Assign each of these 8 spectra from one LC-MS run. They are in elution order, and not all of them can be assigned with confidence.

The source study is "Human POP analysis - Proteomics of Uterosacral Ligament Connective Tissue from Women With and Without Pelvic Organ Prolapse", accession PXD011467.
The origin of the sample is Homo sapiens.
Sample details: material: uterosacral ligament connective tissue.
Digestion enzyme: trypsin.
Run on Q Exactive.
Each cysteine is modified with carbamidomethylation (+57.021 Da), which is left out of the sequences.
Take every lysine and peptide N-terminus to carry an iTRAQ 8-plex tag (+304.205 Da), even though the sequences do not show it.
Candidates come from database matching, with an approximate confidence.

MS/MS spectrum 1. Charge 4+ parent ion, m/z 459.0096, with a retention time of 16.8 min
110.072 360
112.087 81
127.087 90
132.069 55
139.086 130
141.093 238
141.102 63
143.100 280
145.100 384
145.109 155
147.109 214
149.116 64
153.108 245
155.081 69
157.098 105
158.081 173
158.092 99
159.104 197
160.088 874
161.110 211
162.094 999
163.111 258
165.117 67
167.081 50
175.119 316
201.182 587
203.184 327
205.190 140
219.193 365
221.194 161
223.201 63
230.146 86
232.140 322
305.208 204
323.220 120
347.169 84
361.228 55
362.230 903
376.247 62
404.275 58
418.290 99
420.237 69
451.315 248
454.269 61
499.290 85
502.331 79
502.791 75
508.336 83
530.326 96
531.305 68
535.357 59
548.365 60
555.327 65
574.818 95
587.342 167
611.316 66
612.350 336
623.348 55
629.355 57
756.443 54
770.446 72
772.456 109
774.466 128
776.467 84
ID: GPAGPSGPAGKDGR via the M+1 peak (99%)
Chemical formula: C64[13C]14H130N24[15N]2O24; Share of listed intensity explained: 21%; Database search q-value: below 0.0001; Taxon: Homo sapiens
Fragment annotation:
110.072 360 unassigned
112.087 81 imm(R-NH3)
127.087 90 unassigned
132.069 55 unassigned
139.086 130 unassigned
141.093 238 unassigned
141.102 63 unassigned
143.100 280 unassigned
145.100 384 unassigned
145.109 155 unassigned
147.109 214 unassigned
149.116 64 unassigned
153.108 245 unassigned
155.081 69 unassigned
157.098 105 unassigned
158.081 173 unassigned
158.092 99 y1-NH3
159.104 197 unassigned
160.088 874 unassigned
161.110 211 unassigned
162.094 999 unassigned
163.111 258 unassigned
165.117 67 unassigned
167.081 50 unassigned
175.119 316 y1
201.182 587 unassigned
203.184 327 unassigned
205.190 140 unassigned
219.193 365 unassigned
221.194 161 unassigned
223.201 63 unassigned
230.146 86 unassigned
232.140 322 y2
305.208 204 unassigned
323.220 120 unassigned
347.169 84 y3
361.228 55 unassigned
362.230 903 b1
376.247 62 unassigned
404.275 58 unassigned
418.290 99 unassigned
420.237 69 unassigned
451.315 248 unassigned
454.269 61 y6(2+)
499.290 85 unassigned
502.331 79 a3
502.791 75 y7(2+)
508.336 83 unassigned
530.326 96 b3
531.305 68 y8(2+)
535.357 59 unassigned
548.365 60 unassigned
555.327 65 unassigned
574.818 95 y9(2+)
587.342 167 b4
611.316 66 unassigned
612.350 336 unassigned
623.348 55 y10(2+)
629.355 57 unassigned
756.443 54 unassigned
770.446 72 unassigned
772.456 109 unassigned
774.466 128 unassigned
776.467 84 unassigned

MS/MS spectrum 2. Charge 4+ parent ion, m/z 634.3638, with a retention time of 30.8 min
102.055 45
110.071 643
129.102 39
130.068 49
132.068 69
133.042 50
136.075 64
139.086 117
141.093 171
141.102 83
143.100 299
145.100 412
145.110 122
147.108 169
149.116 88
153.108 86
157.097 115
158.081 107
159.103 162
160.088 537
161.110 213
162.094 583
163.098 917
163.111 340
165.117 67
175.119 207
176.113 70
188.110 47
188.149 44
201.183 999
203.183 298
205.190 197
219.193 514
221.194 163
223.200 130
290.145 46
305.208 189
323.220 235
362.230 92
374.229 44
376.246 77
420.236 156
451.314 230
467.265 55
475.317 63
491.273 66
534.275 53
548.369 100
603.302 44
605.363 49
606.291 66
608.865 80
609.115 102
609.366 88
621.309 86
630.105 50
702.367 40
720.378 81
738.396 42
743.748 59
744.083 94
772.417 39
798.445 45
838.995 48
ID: DNSVHWERPQKPK via the M+1 peak (85%)
Chemical formula: C92[13C]21H181N32[15N]3O30; Share of listed intensity explained: 17%; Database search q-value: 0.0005; Taxon: Homo sapiens
Fragment annotation:
102.055 45 imm(E)
110.071 643 imm(H)
129.102 39 unassigned
130.068 49 unassigned
132.068 69 unassigned
133.042 50 unassigned
136.075 64 unassigned
139.086 117 unassigned
141.093 171 unassigned
141.102 83 unassigned
143.100 299 unassigned
145.100 412 unassigned
145.110 122 unassigned
147.108 169 unassigned
149.116 88 unassigned
153.108 86 unassigned
157.097 115 unassigned
158.081 107 unassigned
159.103 162 unassigned
160.088 537 unassigned
161.110 213 unassigned
162.094 583 unassigned
163.098 917 unassigned
163.111 340 unassigned
165.117 67 unassigned
175.119 207 unassigned
176.113 70 unassigned
188.110 47 unassigned
188.149 44 unassigned
201.183 999 unassigned
203.183 298 unassigned
205.190 197 unassigned
219.193 514 unassigned
221.194 163 unassigned
223.200 130 unassigned
290.145 46 unassigned
305.208 189 whole tag
323.220 235 unassigned
362.230 92 unassigned
374.229 44 unassigned
376.246 77 unassigned
420.236 156 b1
451.314 230 y1
467.265 55 unassigned
475.317 63 unassigned
491.273 66 unassigned
534.275 53 b2
548.369 100 y2
603.302 44 b3-H2O
605.363 49 y9(3+)
606.291 66 unassigned
608.865 80 unassigned
609.115 102 unassigned
609.366 88 unassigned
621.309 86 b3
630.105 50 unassigned
702.367 40 b4-H2O
720.378 81 b4
738.396 42 unassigned
743.748 59 unassigned
744.083 94 unassigned
772.417 39 unassigned
798.445 45 unassigned
838.995 48 y8(2+)

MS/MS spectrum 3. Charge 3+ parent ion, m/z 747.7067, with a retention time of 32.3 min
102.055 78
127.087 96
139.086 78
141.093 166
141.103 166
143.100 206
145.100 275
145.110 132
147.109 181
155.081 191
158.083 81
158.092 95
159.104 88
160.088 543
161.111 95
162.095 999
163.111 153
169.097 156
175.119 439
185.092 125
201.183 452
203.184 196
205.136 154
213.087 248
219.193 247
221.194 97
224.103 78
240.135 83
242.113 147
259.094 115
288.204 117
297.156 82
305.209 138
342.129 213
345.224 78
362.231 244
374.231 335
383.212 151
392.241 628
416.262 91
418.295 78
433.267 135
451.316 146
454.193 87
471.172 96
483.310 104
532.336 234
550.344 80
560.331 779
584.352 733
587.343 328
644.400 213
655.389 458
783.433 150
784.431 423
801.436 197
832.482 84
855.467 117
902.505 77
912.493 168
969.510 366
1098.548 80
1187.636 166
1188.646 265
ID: SPAPGSPDEEGGAEAPAAGIR via the M+1 peak (99%)
Chemical formula: C87[13C]7H150N27[15N]O35; Share of listed intensity explained: 44%; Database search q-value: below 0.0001; Taxon: Homo sapiens
Fragment annotation:
102.055 78 imm(E)
127.087 96 unassigned
139.086 78 unassigned
141.093 166 unassigned
141.103 166 unassigned
143.100 206 unassigned
145.100 275 unassigned
145.110 132 unassigned
147.109 181 unassigned
155.081 191 unassigned
158.083 81 unassigned
158.092 95 y1-NH3
159.104 88 unassigned
160.088 543 unassigned
161.111 95 unassigned
162.095 999 unassigned
163.111 153 unassigned
169.097 156 unassigned
175.119 439 y1
185.092 125 unassigned
201.183 452 unassigned
203.184 196 unassigned
205.136 154 unassigned
213.087 248 unassigned
219.193 247 unassigned
221.194 97 unassigned
224.103 78 int(PGS-H2O)
240.135 83 int(APA)
242.113 147 int(PGS)
259.094 115 unassigned
288.204 117 y2
297.156 82 int(PAAG)
305.209 138 unassigned
342.129 213 int(PDE)
345.224 78 y3
362.231 244 unassigned
374.231 335 unassigned
383.212 151 unassigned
392.241 628 b1
416.262 91 y4
418.295 78 unassigned
433.267 135 unassigned
451.316 146 unassigned
454.193 87 int(PGSPD)
471.172 96 int(PDEE)
483.310 104 unassigned
532.336 234 a3
550.344 80 unassigned
560.331 779 b3
584.352 733 y6
587.343 328 unassigned
644.400 213 unassigned
655.389 458 y7
783.433 150 b6-H2O
784.431 423 y8
801.436 197 b6
832.482 84 unassigned
855.467 117 y9
902.505 77 unassigned
912.493 168 y10
969.510 366 y11
1098.548 80 y12
1187.636 166 unassigned
1188.646 265 unassigned

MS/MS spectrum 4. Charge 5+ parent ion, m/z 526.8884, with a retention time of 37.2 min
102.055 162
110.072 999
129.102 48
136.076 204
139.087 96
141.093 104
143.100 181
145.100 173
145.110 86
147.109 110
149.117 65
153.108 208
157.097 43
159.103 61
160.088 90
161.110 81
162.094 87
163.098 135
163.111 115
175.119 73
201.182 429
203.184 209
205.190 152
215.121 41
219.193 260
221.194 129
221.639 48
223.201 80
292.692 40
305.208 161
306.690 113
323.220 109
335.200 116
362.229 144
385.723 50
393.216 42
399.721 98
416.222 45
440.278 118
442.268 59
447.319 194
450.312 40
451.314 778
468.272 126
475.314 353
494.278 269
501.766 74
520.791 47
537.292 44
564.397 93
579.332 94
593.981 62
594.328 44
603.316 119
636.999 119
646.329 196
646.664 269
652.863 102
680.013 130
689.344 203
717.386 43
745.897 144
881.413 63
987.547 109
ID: YSQKEDRYEEEIK via the M+1 peak (50%)
Fragment annotation:
102.055 162 imm(E)
110.072 999 unassigned
129.102 48 unassigned
136.076 204 imm(Y)
139.087 96 unassigned
141.093 104 unassigned
143.100 181 unassigned
145.100 173 unassigned
145.110 86 unassigned
147.109 110 unassigned
149.117 65 unassigned
153.108 208 unassigned
157.097 43 unassigned
159.103 61 unassigned
160.088 90 unassigned
161.110 81 unassigned
162.094 87 unassigned
163.098 135 unassigned
163.111 115 unassigned
175.119 73 unassigned
201.182 429 unassigned
203.184 209 unassigned
205.190 152 unassigned
215.121 41 unassigned
219.193 260 unassigned
221.194 129 unassigned
221.639 48 unassigned
223.201 80 unassigned
292.692 40 unassigned
305.208 161 whole tag
306.690 113 unassigned
323.220 109 unassigned
335.200 116 unassigned
362.229 144 unassigned
385.723 50 unassigned
393.216 42 unassigned
399.721 98 unassigned
416.222 45 unassigned
440.278 118 a1
442.268 59 unassigned
447.319 194 unassigned
450.312 40 unassigned
451.314 778 y1
468.272 126 b1
475.314 353 unassigned
494.278 269 unassigned
501.766 74 unassigned
520.791 47 unassigned
537.292 44 b2-H2O
564.397 93 y2
579.332 94 unassigned
593.981 62 unassigned
594.328 44 unassigned
603.316 119 b9(3+)
636.999 119 unassigned
646.329 196 b10(3+)
646.664 269 b10(3+) iso1
652.863 102 unassigned
680.013 130 unassigned
689.344 203 b11(3+)
717.386 43 unassigned
745.897 144 unassigned
881.413 63 unassigned
987.547 109 unassigned

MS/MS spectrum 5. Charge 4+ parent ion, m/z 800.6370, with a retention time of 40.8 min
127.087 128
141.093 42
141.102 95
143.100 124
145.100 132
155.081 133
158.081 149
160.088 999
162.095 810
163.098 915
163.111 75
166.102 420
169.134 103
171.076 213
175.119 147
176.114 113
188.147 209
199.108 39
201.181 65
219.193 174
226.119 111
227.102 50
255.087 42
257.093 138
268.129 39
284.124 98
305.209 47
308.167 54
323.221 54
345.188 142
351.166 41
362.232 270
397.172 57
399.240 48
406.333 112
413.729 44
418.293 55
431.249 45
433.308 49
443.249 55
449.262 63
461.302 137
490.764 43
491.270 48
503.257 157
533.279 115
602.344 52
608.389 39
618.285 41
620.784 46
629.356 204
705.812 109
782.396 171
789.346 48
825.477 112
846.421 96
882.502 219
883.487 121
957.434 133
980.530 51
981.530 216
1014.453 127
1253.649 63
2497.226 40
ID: GPP(+15.99)GPVGPPGSNGP(+15.99)VGEP(+15.99)GPEGPAGNDGTP(+15.99)GR (20%); or GP(+15.99)PGPVGPP(+15.99)GSNGPVGEP(+15.99)GPEGPAGNDGTP(+15.99)GR (20%)
Fragment annotation (first sequence):
127.087 128 unassigned
141.093 42 unassigned
141.102 95 unassigned
143.100 124 unassigned
145.100 132 unassigned
155.081 133 unassigned
158.081 149 unassigned
160.088 999 unassigned
162.095 810 unassigned
163.098 915 unassigned
163.111 75 unassigned
166.102 420 unassigned
169.134 103 unassigned
171.076 213 unassigned
175.119 147 y1
176.114 113 unassigned
188.147 209 unassigned
199.108 39 unassigned
201.181 65 unassigned
219.193 174 unassigned
226.119 111 unassigned
227.102 50 unassigned
255.087 42 unassigned
257.093 138 unassigned
268.129 39 unassigned
284.124 98 unassigned
305.209 47 unassigned
308.167 54 unassigned
323.221 54 unassigned
345.188 142 y3
351.166 41 unassigned
362.232 270 b1
397.172 57 unassigned
399.240 48 unassigned
406.333 112 unassigned
413.729 44 unassigned
418.293 55 unassigned
431.249 45 unassigned
433.308 49 unassigned
443.249 55 unassigned
449.262 63 unassigned
461.302 137 unassigned
490.764 43 unassigned
491.270 48 unassigned
503.257 157 y5
533.279 115 unassigned
602.344 52 unassigned
608.389 39 unassigned
618.285 41 y6
620.784 46 y13(2+)
629.356 204 b4
705.812 109 y15(2+)
782.396 171 unassigned
789.346 48 y8
825.477 112 b6
846.421 96 unassigned
882.502 219 b7
883.487 121 unassigned
957.434 133 y10
980.530 51 unassigned
981.530 216 unassigned
1014.453 127 y11
1253.649 63 unassigned
2497.226 40 unassigned

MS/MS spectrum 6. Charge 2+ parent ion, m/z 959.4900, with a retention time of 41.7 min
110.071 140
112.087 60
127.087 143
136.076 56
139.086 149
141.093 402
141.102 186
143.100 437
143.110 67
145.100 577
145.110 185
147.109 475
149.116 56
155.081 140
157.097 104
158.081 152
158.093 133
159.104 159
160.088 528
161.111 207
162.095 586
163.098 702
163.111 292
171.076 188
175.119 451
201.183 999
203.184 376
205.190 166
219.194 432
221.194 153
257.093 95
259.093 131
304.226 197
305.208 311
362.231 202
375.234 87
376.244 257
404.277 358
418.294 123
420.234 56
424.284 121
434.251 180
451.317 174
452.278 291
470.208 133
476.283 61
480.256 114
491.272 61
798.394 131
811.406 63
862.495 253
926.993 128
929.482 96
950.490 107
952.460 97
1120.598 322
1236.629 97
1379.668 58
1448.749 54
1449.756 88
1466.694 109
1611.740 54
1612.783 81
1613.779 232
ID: FSGSN(+0.98)SGNTATLTISR (80%)
Fragment annotation:
110.071 140 unassigned
112.087 60 imm(R-NH3)
127.087 143 unassigned
136.076 56 unassigned
139.086 149 unassigned
141.093 402 unassigned
141.102 186 unassigned
143.100 437 unassigned
143.110 67 unassigned
145.100 577 unassigned
145.110 185 unassigned
147.109 475 unassigned
149.116 56 unassigned
155.081 140 unassigned
157.097 104 unassigned
158.081 152 unassigned
158.093 133 y1-NH3
159.104 159 unassigned
160.088 528 unassigned
161.111 207 unassigned
162.095 586 unassigned
163.098 702 unassigned
163.111 292 unassigned
171.076 188 unassigned
175.119 451 y1
201.183 999 unassigned
203.184 376 unassigned
205.190 166 unassigned
219.194 432 unassigned
221.194 153 unassigned
257.093 95 unassigned
259.093 131 unassigned
304.226 197 unassigned
305.208 311 unassigned
362.231 202 unassigned
375.234 87 y3
376.244 257 unassigned
404.277 358 unassigned
418.294 123 unassigned
420.234 56 unassigned
424.284 121 a1
434.251 180 unassigned
451.317 174 unassigned
452.278 291 b1
470.208 133 unassigned
476.283 61 y4
480.256 114 y9-NH3(2+)
491.272 61 unassigned
798.394 131 b5
811.406 63 unassigned
862.495 253 y8
926.993 128 unassigned
929.482 96 unassigned
950.490 107 precursor-H2O(2+)
952.460 97 unassigned
1120.598 322 y11
1236.629 97 unassigned
1379.668 58 y14
1448.749 54 unassigned
1449.756 88 unassigned
1466.694 109 y15
1611.740 54 unassigned
1612.783 81 unassigned
1613.779 232 unassigned

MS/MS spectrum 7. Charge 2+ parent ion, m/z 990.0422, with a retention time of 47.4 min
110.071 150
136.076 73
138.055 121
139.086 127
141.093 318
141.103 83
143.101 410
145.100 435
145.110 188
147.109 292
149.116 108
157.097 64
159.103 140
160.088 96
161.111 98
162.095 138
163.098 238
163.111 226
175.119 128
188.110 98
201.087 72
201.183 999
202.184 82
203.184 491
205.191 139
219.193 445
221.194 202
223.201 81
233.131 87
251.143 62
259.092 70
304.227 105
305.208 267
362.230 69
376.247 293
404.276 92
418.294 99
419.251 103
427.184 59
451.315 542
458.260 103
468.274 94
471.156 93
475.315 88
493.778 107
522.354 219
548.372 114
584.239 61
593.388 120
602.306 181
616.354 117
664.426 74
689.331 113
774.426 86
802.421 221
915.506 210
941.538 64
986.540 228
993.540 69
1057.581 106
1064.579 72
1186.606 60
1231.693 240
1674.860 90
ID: AED(-18.01)SLLAAEEAAAK (45%); or AE(-18.01)DSLLAAEEAAAK (40%)
Taxon: Homo sapiens
Fragment annotation (first sequence):
110.071 150 unassigned
136.076 73 unassigned
138.055 121 unassigned
139.086 127 unassigned
141.093 318 unassigned
141.103 83 unassigned
143.101 410 unassigned
145.100 435 unassigned
145.110 188 unassigned
147.109 292 unassigned
149.116 108 unassigned
157.097 64 unassigned
159.103 140 unassigned
160.088 96 unassigned
161.111 98 unassigned
162.095 138 unassigned
163.098 238 unassigned
163.111 226 unassigned
175.119 128 unassigned
188.110 98 unassigned
201.087 72 unassigned
201.183 999 unassigned
202.184 82 unassigned
203.184 491 unassigned
205.191 139 unassigned
219.193 445 unassigned
221.194 202 unassigned
223.201 81 unassigned
233.131 87 unassigned
251.143 62 unassigned
259.092 70 unassigned
304.227 105 unassigned
305.208 267 whole tag
362.230 69 unassigned
376.247 293 b1
404.276 92 unassigned
418.294 99 unassigned
419.251 103 unassigned
427.184 59 unassigned
451.315 542 y1
458.260 103 unassigned
468.274 94 unassigned
471.156 93 unassigned
475.315 88 unassigned
493.778 107 unassigned
522.354 219 y2
548.372 114 unassigned
584.239 61 unassigned
593.388 120 y3
602.306 181 b3
616.354 117 unassigned
664.426 74 y4
689.331 113 b4
774.426 86 a5
802.421 221 b5
915.506 210 b6
941.538 64 unassigned
986.540 228 b7
993.540 69 y7
1057.581 106 b8
1064.579 72 y8
1186.606 60 b9
1231.693 240 unassigned
1674.860 90 unassigned

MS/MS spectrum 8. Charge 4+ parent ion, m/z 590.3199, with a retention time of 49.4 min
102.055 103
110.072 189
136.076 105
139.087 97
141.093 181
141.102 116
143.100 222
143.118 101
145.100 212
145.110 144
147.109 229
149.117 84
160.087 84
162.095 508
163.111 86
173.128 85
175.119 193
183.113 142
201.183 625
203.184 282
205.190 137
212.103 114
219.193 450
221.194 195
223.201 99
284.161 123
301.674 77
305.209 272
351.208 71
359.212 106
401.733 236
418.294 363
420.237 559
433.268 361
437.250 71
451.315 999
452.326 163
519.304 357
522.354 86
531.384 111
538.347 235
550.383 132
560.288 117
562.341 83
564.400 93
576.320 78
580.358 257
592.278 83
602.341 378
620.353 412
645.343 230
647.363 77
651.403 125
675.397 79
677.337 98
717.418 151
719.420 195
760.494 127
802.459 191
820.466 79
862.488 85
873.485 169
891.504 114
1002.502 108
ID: DVTVTAIGIGDM(+15.99)FHEK via the M+1 peak (99%)
Chemical formula: C90[13C]14H169N25[15N]2O32S; Share of listed intensity explained: 40%; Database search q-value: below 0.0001; Taxon: Homo sapiens
Fragment annotation:
102.055 103 imm(E)
110.072 189 imm(H)
136.076 105 unassigned
139.087 97 unassigned
141.093 181 unassigned
141.102 116 unassigned
143.100 222 unassigned
143.118 101 unassigned
145.100 212 unassigned
145.110 144 unassigned
147.109 229 unassigned
149.117 84 unassigned
160.087 84 unassigned
162.095 508 unassigned
163.111 86 unassigned
173.128 85 unassigned
175.119 193 unassigned
183.113 142 unassigned
201.183 625 unassigned
203.184 282 unassigned
205.190 137 unassigned
212.103 114 unassigned
219.193 450 unassigned
221.194 195 unassigned
223.201 99 unassigned
284.161 123 unassigned
301.674 77 unassigned
305.209 272 whole tag
351.208 71 unassigned
359.212 106 y3(2+)
401.733 236 unassigned
418.294 363 unassigned
420.237 559 b1
433.268 361 unassigned
437.250 71 unassigned
451.315 999 y1
452.326 163 unassigned
519.304 357 b2
522.354 86 unassigned
531.384 111 unassigned
538.347 235 unassigned
550.383 132 unassigned
560.288 117 unassigned
562.341 83 y2-H2O
564.400 93 unassigned
576.320 78 unassigned
580.358 257 y2
592.278 83 unassigned
602.341 378 b3-H2O
620.353 412 b3
645.343 230 y9-CH4SO(2+)
647.363 77 unassigned
651.403 125 unassigned
675.397 79 unassigned
677.337 98 y9(2+)
717.418 151 y3
719.420 195 b4
760.494 127 unassigned
802.459 191 b5-H2O
820.466 79 b5
862.488 85 unassigned
873.485 169 b6-H2O
891.504 114 b6
1002.502 108 unassigned